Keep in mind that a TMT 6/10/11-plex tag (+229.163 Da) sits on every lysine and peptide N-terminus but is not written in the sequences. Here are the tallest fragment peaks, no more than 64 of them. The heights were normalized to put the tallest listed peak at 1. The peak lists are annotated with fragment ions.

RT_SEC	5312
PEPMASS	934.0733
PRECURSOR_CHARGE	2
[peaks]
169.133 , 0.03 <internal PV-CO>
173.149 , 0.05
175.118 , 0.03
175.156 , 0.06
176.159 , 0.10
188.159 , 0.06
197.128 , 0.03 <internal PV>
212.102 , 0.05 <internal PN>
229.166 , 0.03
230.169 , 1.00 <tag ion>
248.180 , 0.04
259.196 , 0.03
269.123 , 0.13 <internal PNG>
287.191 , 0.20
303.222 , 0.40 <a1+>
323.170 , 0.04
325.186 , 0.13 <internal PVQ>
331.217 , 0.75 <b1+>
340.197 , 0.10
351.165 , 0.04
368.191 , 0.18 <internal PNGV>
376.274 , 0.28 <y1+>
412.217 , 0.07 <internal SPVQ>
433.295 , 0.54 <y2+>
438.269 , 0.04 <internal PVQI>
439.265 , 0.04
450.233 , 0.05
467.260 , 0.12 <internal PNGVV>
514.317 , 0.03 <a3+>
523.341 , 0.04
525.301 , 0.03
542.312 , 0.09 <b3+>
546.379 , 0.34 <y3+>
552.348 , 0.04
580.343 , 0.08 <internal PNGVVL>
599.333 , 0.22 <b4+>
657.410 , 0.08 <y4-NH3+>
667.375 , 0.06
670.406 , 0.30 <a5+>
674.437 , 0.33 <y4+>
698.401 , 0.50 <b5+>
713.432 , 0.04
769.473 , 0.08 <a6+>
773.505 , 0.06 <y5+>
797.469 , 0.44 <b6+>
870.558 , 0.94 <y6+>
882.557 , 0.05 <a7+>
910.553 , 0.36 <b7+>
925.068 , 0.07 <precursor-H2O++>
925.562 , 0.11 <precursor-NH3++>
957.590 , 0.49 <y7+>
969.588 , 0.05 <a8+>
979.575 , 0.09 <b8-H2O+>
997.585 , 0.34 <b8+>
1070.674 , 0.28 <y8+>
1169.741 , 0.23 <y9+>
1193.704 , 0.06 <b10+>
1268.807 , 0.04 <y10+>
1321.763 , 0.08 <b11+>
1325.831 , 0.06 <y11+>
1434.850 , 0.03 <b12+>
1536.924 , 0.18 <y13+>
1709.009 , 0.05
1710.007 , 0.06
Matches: {"TPNGVVLSPVQIGK": "99%"}
Mods: only the fixed ones
Calculated monoisotopic mass: 1866.1344 Da
Precursor error: -1.3 ppm
Protein's organism: Drosophila melanogaster
Measured neutral mass: 1866.132 Da
Stretches of unproven order: P2-N3

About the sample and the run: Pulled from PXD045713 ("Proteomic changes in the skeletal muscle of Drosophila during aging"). Species of origin: Drosophila melanogaster. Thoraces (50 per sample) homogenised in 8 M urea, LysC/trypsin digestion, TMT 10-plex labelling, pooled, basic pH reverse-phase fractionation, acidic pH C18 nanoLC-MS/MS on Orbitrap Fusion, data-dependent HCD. Conditions of this sample: run type: fraction series; strain: w1118; material: thorax (skeletal muscle), male; mixed conditions: age 1 week and 8 weeks; fraction: 4. Proteins were subjected to digestion with trypsin. The peptide ions were fragmented by HCD; the mass spectrometer was Orbitrap Fusion.